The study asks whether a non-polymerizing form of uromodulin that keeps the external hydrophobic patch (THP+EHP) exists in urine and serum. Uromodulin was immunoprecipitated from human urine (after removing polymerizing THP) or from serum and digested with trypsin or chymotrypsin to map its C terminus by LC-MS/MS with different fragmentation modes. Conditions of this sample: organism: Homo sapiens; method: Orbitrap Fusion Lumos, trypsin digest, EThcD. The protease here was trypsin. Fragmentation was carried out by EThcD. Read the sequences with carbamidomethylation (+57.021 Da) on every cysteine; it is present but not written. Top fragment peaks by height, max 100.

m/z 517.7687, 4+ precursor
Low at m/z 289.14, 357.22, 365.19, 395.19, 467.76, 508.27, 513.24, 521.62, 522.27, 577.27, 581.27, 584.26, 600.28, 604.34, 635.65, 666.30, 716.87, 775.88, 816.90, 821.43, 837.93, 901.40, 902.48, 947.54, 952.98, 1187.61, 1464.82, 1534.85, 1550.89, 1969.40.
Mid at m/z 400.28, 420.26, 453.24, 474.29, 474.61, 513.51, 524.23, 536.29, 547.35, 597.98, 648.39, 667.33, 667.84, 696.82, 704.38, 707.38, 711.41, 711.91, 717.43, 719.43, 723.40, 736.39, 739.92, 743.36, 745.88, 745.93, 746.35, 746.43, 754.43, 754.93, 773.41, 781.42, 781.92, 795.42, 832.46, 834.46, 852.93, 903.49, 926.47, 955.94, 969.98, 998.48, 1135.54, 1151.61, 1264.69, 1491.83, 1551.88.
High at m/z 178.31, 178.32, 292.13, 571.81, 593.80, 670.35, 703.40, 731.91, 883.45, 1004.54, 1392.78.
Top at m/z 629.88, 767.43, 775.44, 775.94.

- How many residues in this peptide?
  17 residues in total.

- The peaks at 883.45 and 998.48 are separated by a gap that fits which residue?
  The step is 115.03; aspartate (D) has residue mass 115.03 and matches it.

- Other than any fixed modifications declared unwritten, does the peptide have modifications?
  No, none to report.

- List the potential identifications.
  FETEIVFDHINKVDFSK
Conf.: probable

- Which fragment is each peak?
  z_3: 365.19
c_3: 395.19
z_8 2+: 467.76
precursor-NH3 4+: 513.51
c_4: 524.23
z_9 2+: 536.29
z_10 2+: 593.80
y_15 3+: 597.98
z_16 3+: 635.65
z_11 2+: 667.33
z_11 2+ isotope: 667.84
z_6: 707.38
z_12 2+: 716.87
y_6: 723.40
c_6: 736.39
c_12 2+: 745.88
z_13 2+: 773.41
y_13 2+: 781.42
y_13 2+ isotope: 781.92
c_13 2+: 795.42
z_7: 821.43
z_14 2+: 837.93
c_14 2+: 852.93
c_7: 883.45
c_15 2+: 926.47
z_16 2+: 952.98
c_16 2+: 969.98
c_8: 998.48
c_9: 1135.54
z_10+H: 1187.61

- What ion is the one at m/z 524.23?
  m/z 524.23 is identified as c_4, representing the first 4 residues (FETE), charge 1+.

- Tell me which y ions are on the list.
  y6, y13 and y15.

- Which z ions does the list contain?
  z3, z6, z7, z8, z9, z10, z11, z12, z13, z14 and z16.